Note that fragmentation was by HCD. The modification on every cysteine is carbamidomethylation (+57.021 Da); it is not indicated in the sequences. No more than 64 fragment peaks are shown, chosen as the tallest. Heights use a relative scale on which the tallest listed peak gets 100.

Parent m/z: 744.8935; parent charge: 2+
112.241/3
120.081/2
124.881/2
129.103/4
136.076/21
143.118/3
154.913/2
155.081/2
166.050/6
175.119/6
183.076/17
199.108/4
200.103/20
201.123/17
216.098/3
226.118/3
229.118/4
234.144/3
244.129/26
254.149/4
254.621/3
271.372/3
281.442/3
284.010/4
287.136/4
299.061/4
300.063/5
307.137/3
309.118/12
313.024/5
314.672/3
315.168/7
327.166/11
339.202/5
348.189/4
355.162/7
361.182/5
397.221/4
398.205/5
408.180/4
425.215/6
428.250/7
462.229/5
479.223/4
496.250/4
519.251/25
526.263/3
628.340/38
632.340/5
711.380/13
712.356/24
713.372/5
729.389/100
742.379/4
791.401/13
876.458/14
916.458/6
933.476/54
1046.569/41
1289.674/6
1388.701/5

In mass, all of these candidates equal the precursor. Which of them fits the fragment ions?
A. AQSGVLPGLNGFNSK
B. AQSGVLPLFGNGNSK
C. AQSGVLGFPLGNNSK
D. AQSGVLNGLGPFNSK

C, sequence AQSGVLGFPLGNNSK.

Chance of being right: 99%
Peak annotations: 729.39 is y7 | 933.48 is y9 | 1046.57 is y10 | 244.13 is internal SGV | 519.25 is y5 | 712.36 is y7-NH3 | 200.10 is b2 | 183.08 is b2-NH3 | 876.46 is y8 | 711.38 is y7-H2O | 916.46 is y9-NH3 | 425.22 is b5-H2O | 1289.67 is y13 | 462.23 is y4 | 632.34 is y6 | 287.14 is b3 | 496.25 is internal PLGNN | 742.38 is b8-H2O | 129.10 is y1-H2O | 348.19 is y3 | 216.10 is internal QS | 234.14 is y2 | 226.12 is internal SGV-H2O | 120.08 is immonium F